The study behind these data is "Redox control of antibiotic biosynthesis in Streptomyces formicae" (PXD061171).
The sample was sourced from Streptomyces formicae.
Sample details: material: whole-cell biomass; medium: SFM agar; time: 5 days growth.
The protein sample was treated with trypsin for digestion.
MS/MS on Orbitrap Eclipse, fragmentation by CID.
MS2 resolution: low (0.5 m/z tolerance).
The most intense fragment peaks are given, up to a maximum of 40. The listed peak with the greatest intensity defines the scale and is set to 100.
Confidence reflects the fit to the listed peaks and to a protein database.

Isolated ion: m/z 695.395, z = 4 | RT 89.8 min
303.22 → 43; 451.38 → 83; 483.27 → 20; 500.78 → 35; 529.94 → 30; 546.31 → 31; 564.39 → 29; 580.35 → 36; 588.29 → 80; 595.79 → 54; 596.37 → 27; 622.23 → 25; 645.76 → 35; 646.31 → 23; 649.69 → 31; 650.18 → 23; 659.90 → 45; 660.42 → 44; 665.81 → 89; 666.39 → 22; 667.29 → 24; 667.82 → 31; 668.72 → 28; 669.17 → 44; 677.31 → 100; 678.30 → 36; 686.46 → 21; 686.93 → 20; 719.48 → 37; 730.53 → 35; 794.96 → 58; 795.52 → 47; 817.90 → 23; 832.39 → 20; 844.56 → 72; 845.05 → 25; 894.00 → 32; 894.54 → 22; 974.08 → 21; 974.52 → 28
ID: (tmtpro)-DLSVIC(cam)VVEEPK(tmtpro)DVVAIER
Probability correct: 90%
PTMs: a TMTpro tag on the N-terminus, carbamidomethylation on C6 and a TMTpro tag on K12; Matched intensity: 28%; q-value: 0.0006; Residues whose order the peaks leave open: D1-V4, P11-D13, V14-R19
Marked peaks:
m/z 686.46: y6
m/z 665.81: y9^2
m/z 730.53: y10^2
m/z 794.96: y11^2
m/z 844.56: y12^2
m/z 894.00: y13^2
m/z 974.08: y14^2
m/z 719.48: b4
m/z 832.39: b5
m/z 660.42: b9^2